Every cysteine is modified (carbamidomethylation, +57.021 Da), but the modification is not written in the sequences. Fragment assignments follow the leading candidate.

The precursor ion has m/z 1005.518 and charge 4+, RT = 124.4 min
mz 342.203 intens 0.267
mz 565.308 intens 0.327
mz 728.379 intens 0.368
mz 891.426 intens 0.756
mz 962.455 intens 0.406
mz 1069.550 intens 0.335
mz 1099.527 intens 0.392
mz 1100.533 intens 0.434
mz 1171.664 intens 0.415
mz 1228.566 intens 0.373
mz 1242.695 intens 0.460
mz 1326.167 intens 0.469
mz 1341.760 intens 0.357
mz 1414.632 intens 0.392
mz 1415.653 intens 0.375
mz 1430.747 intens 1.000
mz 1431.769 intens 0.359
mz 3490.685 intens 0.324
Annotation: [(565.308, "y4"), (728.379, "y5 +Y"), (891.426, "y6 +Y"), (962.455, "y7 +A"), (1099.527, "y8 +H"), (1228.566, "y9 +E"), (1414.632, "y10 +W"), (342.203, "b3 +LEV"), (1100.533, "y8 isotope")]
Proposed sequence: LEVTSTANQDTPISQGLKPILALDVWEHAYYLNYR - toss-up, 60% / none of these - toss-up, 40%

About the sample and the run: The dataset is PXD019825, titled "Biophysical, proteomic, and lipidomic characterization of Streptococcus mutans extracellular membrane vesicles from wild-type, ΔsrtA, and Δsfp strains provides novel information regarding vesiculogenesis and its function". Sample: Streptococcus mutans serotype C. Sample details: material: cytoplasmic membrane; medium: Terleckyj defined medium; genotype: sfp deletion. The proteins were cleaved with trypsin. The peptides were measured on Q Exactive HF.